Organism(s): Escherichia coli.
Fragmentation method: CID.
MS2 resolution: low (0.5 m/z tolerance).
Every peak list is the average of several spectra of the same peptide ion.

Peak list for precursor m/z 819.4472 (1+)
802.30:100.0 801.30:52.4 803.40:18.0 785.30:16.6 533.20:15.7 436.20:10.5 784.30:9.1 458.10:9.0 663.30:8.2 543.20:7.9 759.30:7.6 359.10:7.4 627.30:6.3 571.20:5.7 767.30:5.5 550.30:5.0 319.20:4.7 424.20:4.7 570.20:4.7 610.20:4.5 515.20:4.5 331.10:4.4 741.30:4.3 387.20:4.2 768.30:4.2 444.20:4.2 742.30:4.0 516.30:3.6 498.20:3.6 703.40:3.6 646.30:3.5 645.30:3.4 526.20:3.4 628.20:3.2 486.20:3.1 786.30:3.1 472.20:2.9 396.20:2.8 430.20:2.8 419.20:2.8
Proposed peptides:
  VGINGFGR 99%
PTMs: none
Molecular formula: C36H58N12O10
Theoretical neutral mass: 818.4399 Da
Protein: Glyceraldehyde-3-phosphate dehydrogenase A (gapA, P0A9B2)
Interpreted peaks: 436.20 is y_4, 663.30 is y_6, 533.20 is y_5-NH3, 801.30 is precursor-H2O, 802.30 is precursor-NH3